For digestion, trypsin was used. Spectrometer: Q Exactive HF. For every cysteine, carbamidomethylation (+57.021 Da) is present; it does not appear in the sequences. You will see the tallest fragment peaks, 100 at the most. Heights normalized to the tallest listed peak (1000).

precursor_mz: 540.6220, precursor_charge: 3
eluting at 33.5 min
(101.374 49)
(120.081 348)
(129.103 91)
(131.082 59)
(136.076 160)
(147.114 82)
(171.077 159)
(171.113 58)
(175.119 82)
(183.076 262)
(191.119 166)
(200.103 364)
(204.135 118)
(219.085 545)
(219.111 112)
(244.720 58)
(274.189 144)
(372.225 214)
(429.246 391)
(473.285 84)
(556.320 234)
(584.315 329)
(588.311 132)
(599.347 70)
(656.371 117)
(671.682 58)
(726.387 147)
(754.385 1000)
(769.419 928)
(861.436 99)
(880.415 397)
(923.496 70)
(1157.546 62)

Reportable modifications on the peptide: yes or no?
Yes, it has oxidation on P7 and oxidation on P10.

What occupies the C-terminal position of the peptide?
The residue is lysine (K).

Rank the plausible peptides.
AGERGLP[Oxidation]GPP[Oxidation]GAVGPAGK
Match probability: 90%

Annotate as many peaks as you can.
147.11  y1
204.14  y2
372.23  y4
429.25  y5
599.35  y7
656.37  y8
769.42  y9
923.50  y11
584.32  b6
754.39  b8
129.10  y1-H2O
556.32  a6
726.39  a8
171.08  internal-P[Oxidation]G
171.11  internal-GL

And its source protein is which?
Collagen alpha-1(I) chain (Col1a1, P11087), residues 584 to 601.